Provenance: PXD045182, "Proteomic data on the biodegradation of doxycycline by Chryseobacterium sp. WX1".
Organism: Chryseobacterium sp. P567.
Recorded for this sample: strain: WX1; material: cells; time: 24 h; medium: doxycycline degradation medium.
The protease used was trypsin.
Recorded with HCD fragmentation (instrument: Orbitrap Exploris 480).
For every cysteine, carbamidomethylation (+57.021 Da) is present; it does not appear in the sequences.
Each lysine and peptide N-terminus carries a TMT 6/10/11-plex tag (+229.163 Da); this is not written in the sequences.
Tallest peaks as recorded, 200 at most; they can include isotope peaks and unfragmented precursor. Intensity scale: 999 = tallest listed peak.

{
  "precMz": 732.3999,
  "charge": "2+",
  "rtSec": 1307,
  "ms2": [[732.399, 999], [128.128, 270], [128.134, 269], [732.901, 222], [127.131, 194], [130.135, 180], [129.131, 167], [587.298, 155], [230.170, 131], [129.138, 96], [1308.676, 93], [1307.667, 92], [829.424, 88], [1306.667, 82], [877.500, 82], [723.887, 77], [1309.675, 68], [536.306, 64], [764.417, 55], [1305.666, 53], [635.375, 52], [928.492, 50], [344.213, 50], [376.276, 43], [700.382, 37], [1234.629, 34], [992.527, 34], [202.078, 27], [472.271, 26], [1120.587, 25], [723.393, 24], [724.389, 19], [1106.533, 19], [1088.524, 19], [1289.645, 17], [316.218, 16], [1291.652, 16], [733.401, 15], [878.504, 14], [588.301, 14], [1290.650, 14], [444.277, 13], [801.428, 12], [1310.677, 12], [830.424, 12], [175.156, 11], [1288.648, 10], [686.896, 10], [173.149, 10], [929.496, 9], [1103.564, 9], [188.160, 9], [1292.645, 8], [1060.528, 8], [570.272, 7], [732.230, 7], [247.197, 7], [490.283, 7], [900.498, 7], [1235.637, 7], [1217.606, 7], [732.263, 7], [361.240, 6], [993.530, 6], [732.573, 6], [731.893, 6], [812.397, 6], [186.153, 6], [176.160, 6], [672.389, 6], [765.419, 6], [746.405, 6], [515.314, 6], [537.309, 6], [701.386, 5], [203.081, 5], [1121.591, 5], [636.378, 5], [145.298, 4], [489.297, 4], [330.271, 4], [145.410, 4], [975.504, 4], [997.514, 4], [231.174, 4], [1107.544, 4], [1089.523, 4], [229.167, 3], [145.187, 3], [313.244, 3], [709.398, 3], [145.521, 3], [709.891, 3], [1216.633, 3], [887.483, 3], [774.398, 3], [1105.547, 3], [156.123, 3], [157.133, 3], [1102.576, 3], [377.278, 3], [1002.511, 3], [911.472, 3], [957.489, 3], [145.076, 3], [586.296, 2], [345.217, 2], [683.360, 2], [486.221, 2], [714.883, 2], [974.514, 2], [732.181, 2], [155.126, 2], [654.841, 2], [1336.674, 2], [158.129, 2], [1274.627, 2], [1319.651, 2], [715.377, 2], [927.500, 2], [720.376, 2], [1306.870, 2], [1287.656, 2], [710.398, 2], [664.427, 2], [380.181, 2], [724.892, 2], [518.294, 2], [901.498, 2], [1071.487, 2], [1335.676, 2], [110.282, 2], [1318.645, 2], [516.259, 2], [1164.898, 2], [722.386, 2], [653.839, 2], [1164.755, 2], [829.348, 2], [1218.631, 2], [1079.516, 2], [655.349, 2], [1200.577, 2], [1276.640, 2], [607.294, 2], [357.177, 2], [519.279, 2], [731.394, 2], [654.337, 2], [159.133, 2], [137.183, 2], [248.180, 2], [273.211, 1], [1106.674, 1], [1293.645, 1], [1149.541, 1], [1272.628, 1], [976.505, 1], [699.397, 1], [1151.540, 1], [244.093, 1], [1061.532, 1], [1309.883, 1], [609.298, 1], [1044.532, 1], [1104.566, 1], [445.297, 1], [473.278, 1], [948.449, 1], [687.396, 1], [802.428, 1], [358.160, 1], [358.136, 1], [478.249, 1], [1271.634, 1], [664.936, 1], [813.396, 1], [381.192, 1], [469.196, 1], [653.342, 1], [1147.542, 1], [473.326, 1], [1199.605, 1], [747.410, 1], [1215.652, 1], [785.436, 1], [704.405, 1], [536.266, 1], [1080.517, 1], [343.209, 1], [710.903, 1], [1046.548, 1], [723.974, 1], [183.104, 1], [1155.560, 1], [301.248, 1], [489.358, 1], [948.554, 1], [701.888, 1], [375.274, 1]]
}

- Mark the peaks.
  reporter	127.131
reporter	128.128
reporter	128.134
reporter	129.131
reporter	129.138
reporter	130.135
cleaved tag	230.170
cleaved tag iso1	231.174
int(QD)	244.093
a1	316.218
b1	344.213
b1 iso1	345.217
int(QDI)	357.177
int(DIE)	358.160
y1	376.276
y1 iso1	377.278
a2	444.277
b2	472.271
b2 iso1	473.278
int(QDIE)	486.221
y2-H2O	518.294
y2-NH3	519.279
y2	536.306
y2 iso1	537.309
b3-NH3	570.272
b3	587.298
b3 iso1	588.301
y3	635.375
y3 iso1	636.378
a4	672.389
b4-NH3	683.360
b4	700.382
b4 iso1	701.386
prec-H2O²⁺	723.393
prec-NH3²⁺	723.887
prec-NH3²⁺ iso1	724.389
prec-NH3²⁺ iso2	724.892
prec²⁺	732.399
prec²⁺ iso1	732.901
prec²⁺ iso2	733.401
y4-H2O	746.405
y4-H2O iso1	747.410
y4	764.417
y4 iso1	765.419
a5	801.428
a5 iso1	802.428
b5-NH3	812.397
b5-NH3 iso1	813.396
b5	829.424
b5 iso1	830.424
y5	877.500
y5 iso1	878.504
a6	900.498
a6 iso1	901.498
b6-NH3	911.472
b6	928.492
b6 iso1	929.496
y6-H2O	974.514
y6-NH3	975.504
y6-NH3 iso1	976.505
y6	992.527
y6 iso1	993.530
a7	1060.528
a7 iso1	1061.532
b7-NH3	1071.487
b7	1088.524
b7 iso1	1089.523
y7-H2O	1102.576
y7-NH3	1103.564
y7-NH3 iso1	1104.566
y7	1120.587
y7 iso1	1121.591

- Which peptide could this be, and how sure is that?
  - NQDIEVCK, very high

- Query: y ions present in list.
  y1, y2, y3, y4, y5, y6 and y7.

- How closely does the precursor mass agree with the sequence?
  The theoretical m/z is 732.4001, which gives an error of -0.2 ppm.

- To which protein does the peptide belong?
  OmpA family protein (EU348_05920, A0A411DK54, Chryseobacterium indologenes), residues 288 to 295 (not unique: other genes encoding it, 5).

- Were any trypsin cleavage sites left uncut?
  No missed cleavages.